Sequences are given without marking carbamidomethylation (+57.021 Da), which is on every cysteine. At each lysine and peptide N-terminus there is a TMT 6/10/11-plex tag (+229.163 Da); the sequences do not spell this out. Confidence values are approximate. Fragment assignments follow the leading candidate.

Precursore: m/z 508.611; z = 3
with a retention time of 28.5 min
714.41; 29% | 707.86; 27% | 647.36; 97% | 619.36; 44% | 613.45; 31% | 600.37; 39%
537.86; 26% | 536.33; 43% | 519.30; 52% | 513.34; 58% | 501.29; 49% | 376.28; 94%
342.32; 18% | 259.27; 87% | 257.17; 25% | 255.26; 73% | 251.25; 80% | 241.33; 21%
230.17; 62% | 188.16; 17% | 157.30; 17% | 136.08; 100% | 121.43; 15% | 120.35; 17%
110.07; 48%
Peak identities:
y1+ +K	376.28
y2+ +H	513.34
y2++	257.17
y3+ +S	600.37
y4+ +N	714.41
b3+ +TST	519.30
b4+ +Q	647.36
b3-H2O+	501.29
imm H	110.07
imm Y	136.08
cleaved tag	230.17
Proposed peptide: TSTQYNSHK (99%)
Mods: only the fixed ones
Formula: C60[13C]8H108N16[15N]2O21
Theoretical neutral mass: 1522.8146 Da
Termini: one end was not made by the enzyme
Order taken from the database: T1-T3

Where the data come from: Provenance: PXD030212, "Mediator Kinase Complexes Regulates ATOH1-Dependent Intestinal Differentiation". Organism(s): Mus musculus. The study asks how the Mediator kinases CDK8 and CDK19 control intestinal secretory cell differentiation. Mouse small intestinal organoids lacking both kinases were compared with wild-type organoids by phospho-proteomics, and Mediator and SWI/SNF interactors were identified by immunoprecipitation (MED1, MED12, ARID1A, IgG controls). The one deposited run is a TMT-multiplexed mix of conditions. Organoids lysed in NTEN buffer with protease/phosphatase inhibitors; immunoprecipitation with MED1, MED12, ARID1A or IgG on Protein A/G Dynabeads; TMT isobaric labelling; MS2 acquisition on Orbitrap Exploris 480. Protein digestion was performed with trypsin. Run on Orbitrap Exploris 480.